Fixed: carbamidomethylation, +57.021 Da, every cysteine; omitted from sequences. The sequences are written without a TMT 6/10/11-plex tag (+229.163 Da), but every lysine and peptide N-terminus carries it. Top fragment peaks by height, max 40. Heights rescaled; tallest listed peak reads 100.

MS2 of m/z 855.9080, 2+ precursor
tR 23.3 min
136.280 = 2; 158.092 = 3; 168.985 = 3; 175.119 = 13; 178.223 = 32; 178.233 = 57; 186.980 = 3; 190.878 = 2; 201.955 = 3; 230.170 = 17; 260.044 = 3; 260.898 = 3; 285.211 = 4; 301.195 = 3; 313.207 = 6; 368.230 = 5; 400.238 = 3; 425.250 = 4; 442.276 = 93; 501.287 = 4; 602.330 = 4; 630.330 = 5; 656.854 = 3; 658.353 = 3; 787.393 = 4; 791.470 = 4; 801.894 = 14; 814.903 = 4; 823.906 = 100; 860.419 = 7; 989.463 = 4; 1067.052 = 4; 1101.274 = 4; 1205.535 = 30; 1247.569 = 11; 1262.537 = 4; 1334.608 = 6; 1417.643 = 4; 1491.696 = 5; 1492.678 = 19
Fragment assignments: 175.119 -> y(1) +R, 442.276 -> y(4) +GPL, 658.353 -> y(6) +TD, 787.393 -> y(7) +E, 1247.569 -> y(11), 1334.608 -> y(12) +S, 158.092 -> y(1)-NH3, 368.230 -> y(3)-NH3, 425.250 -> y(4)-NH3, 400.238 -> b(2)-CH4SO, 501.287 -> b(3)-CH4SO, 630.330 -> b(4)-CH4SO, 860.419 -> b(6)-CH4SO, 989.463 -> b(7)-CH4SO, 1205.535 -> b(9)-CH4SO, 823.906 -> parent-CH4SO 2+, 230.170 -> whole tag
Top candidate: M(+15.99)STETEETDGPLR
Estimated probability: 0.99
PTMs: oxidation on M1
Chemical formula: C66[13C]4H116N17[15N]O29S
Share of listed intensity explained: 62%
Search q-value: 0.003
Source protein: Ubiquitin carboxyl-terminal hydrolase 15 (Usp15, Q9R085)
Precursor neutral mass: 1709.801 Da
Residues the ladder does not order: T3-E6, T8-D9, G10-L12

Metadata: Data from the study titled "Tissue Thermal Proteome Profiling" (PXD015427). Taxon: Rattus norvegicus. The protease used was trypsin. Acquisition: HCD on Q Exactive.